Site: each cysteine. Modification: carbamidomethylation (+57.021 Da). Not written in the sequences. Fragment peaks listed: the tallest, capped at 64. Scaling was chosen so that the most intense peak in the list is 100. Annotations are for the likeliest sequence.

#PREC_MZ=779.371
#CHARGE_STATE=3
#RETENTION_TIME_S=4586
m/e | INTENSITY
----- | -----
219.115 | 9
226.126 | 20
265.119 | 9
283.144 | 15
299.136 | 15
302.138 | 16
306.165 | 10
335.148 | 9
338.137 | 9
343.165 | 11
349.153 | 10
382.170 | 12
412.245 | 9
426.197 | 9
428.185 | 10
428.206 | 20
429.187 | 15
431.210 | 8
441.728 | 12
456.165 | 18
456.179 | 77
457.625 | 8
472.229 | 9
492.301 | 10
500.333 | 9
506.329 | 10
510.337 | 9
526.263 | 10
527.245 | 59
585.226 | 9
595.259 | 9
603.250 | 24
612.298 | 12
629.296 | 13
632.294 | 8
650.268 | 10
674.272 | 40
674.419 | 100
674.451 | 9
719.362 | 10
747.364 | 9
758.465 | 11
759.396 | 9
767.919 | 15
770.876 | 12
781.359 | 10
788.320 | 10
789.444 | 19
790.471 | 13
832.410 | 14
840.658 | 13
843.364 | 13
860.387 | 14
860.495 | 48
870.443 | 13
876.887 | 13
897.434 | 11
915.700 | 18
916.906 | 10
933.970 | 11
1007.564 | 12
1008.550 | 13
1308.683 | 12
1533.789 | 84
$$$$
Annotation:
y4: 506.329
y6 +PA: 674.419
y7 +D: 789.444
y8 +A: 860.495
y9 +F: 1007.564
y12 +SVD: 1308.683
y14 +PQ: 1533.789
b3 +[Formyl]-TYY: 456.179
b4 +F: 603.250
b5 +A: 674.272
b4-H2O: 585.226
a2: 265.119
a3: 428.185
int AEPQ: 426.197
int PQSVD: 527.245
Best match: [Formyl]-TYYFAEPQSVDFADPAFLVK
Chance of being right: 85%
PTMs: formylation on the N-terminus
Elemental formula: C112H154N22O33
Theoretical neutral mass: 2335.1049 Da
Bond coverage: 10 of 19
Measured neutral mass: 2335.091 Da
Order taken from the database: T1-Y3, P7-Q8, S9-D11, P15-A16, F17-K20

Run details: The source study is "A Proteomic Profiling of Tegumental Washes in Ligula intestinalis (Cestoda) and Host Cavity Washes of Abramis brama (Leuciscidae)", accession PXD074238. Experimental condition: extract: PBS wash with protease inhibitors. Cleaved with trypsin. Instrument: timsTOF Pro.